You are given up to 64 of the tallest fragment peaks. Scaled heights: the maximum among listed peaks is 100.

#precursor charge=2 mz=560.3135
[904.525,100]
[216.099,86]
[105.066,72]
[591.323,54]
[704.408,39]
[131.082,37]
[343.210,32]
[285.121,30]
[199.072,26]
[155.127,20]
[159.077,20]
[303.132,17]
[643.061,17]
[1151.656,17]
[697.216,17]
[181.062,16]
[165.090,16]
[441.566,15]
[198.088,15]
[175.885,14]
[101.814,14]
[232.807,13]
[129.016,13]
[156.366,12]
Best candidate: SQSLLTFSTK(+8) (99%)
PTMs: a heavy SILAC label on K10; Error: +5.5 ppm; Matched intensity: 59%; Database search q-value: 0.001; Protein match: WD repeat-containing protein 75 (WDR75, Q8IWA0); Residues: 662-671; Organism: Homo sapiens
Assigned peaks:
[904.525,100] y_8
[216.099,86] b_2
[105.066,72] ?
[591.323,54] y_5
[704.408,39] y_6
[131.082,37] ?
[343.210,32] y_3
[285.121,30] b_3-H2O
[199.072,26] b_2-NH3
[155.127,20] y_1
[159.077,20] ?
[303.132,17] b_3
[643.061,17] ?
[1151.656,17] ?
[697.216,17] ?
[181.062,16] ?
[165.090,16] ?
[441.566,15] ?
[198.088,15] b_2-H2O
[175.885,14] ?
[101.814,14] ?
[232.807,13] ?
[129.016,13] ?
[156.366,12] ?

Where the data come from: The sample under study is from Homo sapiens. Experimental condition: strain: MKN-74; material: cells; health: stomach cancer; fraction: fraction 7. Digestion: trypsin. Fragment spectra were generated by HCD and measured on Q Exactive.